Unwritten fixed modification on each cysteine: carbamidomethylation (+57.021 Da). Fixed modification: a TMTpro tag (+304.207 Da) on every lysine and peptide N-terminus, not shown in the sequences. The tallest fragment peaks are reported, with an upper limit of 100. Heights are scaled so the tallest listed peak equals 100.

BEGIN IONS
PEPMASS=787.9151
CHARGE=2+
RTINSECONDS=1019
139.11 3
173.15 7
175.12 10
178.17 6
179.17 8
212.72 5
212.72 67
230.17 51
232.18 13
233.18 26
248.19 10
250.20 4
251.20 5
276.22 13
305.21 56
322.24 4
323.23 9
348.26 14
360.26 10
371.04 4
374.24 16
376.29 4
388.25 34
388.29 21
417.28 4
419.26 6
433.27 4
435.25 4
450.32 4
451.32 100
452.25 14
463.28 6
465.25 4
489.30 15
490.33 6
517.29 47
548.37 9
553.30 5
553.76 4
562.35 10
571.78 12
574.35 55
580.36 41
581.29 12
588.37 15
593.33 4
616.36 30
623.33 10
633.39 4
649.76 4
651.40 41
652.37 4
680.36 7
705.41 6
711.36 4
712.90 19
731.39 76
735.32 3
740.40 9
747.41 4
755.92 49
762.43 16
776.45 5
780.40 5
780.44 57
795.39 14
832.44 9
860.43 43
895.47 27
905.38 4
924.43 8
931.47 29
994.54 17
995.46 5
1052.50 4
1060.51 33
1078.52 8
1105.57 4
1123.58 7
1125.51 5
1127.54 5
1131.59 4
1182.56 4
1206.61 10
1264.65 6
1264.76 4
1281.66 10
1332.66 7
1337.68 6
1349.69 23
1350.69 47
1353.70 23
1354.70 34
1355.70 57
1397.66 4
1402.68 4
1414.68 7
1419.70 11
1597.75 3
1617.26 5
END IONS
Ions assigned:
m/z 451.32: y1
m/z 580.36: y2
m/z 651.40: y3
m/z 780.44: y4
m/z 895.47: y5
m/z 994.54: y6
m/z 1123.58: y7
m/z 452.25: b1
m/z 581.29: b2
m/z 680.36: b3
m/z 795.39: b4
m/z 924.43: b5
m/z 995.46: b6
m/z 562.35: y2-H2O
m/z 633.39: y3-H2O
m/z 762.43: y4-H2O
m/z 1105.57: y7-H2O
m/z 517.29: b2-CH4SO
m/z 616.36: b3-CH4SO
m/z 731.39: b4-CH4SO
m/z 860.43: b5-CH4SO
m/z 931.47: b6-CH4SO
m/z 1060.51: b7-CH4SO
m/z 553.30: a2
m/z 652.37: a3
m/z 755.92: prec-CH4SO²⁺
m/z 305.21: intact tag
Best candidate: M[+15.9949]EVDEAEK - confident
Modified residues: oxidation on M1; Molecular formula: C54[13C]14H113N11[15N]4O24S; Monoisotopic mass: 1573.8155 Da; Precursor mass error: +0.1 ppm; Matched intensity: 46%; Cleavages seen: 7 of 7; Source protein: 26S proteasome non-ATPase regulatory subunit 1 (Psmd1, O88761); Organism: Rattus norvegicus; Observed mass: 1573.816 Da

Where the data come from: Source organism: Rattus norvegicus. Conditions of this sample: material: whole brain. Proteolytic enzyme: trypsin. Instrument = Orbitrap Fusion; fragmentation = HCD.